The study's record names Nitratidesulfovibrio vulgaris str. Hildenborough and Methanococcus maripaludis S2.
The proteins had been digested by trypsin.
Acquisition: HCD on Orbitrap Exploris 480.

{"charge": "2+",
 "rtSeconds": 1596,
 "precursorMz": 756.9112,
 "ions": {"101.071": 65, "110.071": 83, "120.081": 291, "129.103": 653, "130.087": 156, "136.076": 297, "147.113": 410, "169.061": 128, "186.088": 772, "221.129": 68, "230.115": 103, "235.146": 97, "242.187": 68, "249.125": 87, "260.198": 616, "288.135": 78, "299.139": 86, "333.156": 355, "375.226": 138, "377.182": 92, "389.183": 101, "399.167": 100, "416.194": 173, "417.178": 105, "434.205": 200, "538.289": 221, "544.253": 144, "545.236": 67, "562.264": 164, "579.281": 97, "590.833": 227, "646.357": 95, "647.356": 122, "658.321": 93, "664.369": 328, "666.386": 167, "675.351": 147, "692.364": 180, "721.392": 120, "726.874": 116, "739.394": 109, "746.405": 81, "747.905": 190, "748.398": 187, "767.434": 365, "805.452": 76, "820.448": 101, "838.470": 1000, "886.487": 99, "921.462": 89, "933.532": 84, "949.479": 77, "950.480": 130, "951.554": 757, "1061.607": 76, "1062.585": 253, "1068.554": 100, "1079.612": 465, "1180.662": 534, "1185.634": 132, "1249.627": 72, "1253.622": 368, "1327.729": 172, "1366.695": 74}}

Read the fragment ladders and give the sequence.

The precursor sits at m/z 756.9112 with charge 2+, so the neutral mass is 1511.808 Da.

y ladder (C-terminus first), start = water + proton (19.018):
y1 147.113: +128.095 = K
y2 260.198: +113.085 = L/I
y3 375.226: +115.028 = D
y4 538.289: +163.063 = Y
y5 666.386: +128.097 = K
y6 767.434: +101.048 = T
y7 838.470: +71.036 = A
y8 951.554: +113.084 = L/I
y9 1079.612: +128.058 = Q
y10 1180.662: +101.050 = T
y11 1327.729: +147.067 = F
From the last y ion to the intact peptide (MH+): 185.09 = perhaps A + N, or G + Q (order unknown)

Starting from a proton (1.007), the b series reads from the N-terminus:
b2 186.088: +185.081 = perhaps A + N, or G + Q (order unknown)
b3 333.156: +147.068 = F
b4 434.205: +101.049 = T
b5 562.264: +128.059 = Q
b6 675.351: +113.087 = L/I
b(n) 1253.622: +578.271 = unidentified residues
b(n) 1366.695: +113.073 = L/I
Gap from the last b ion to MH+ - H2O: 128.11 = K

That gives (185.081 Da)FTQLATKYDLK; these steps do not settle the rest. Any L could be I.

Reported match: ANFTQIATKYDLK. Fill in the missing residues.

AN accounts for the 185.081 gap (calc. 185.080).
The whole peptide comes to 1511.798 Da, against 1511.808 measured.

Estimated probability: 99%
What each peak is: 838.470 is y7, 186.088 is b2, 951.554 is y8, 129.103 is y1-H2O, 260.198 is y2, 1180.662 is y10, 1079.612 is y9, 147.113 is y1, 1253.622 is b11, 767.434 is y6, 333.156 is b3, 664.369 is y11 2+, 136.076 is imm(Y), 120.081 is imm(F), 1062.585 is y9-NH3, 590.833 is y10 2+, 538.289 is y4, 434.205 is b4, 747.905 is p-H2O 2+, 748.398 is p-NH3 2+, 416.194 is b4-H2O, 1327.729 is y11, 666.386 is y5, 562.264 is b5, 130.087 is y1-NH3, 675.351 is b6, 544.253 is b5-H2O, 375.226 is y3, 169.061 is b2-NH3, 647.356 is a6, 721.392 is y12 2+, 417.178 is b4-NH3, 230.115 is TQ internal, 658.321 is b6-NH3, 377.182 is FTQ internal, 249.125 is FT internal, 1061.607 is y9-H2O, 1366.695 is b12, 221.129 is FT-CO internal, 242.187 is y2-H2O, 545.236 is b5-NH3, 101.071 is imm(Q)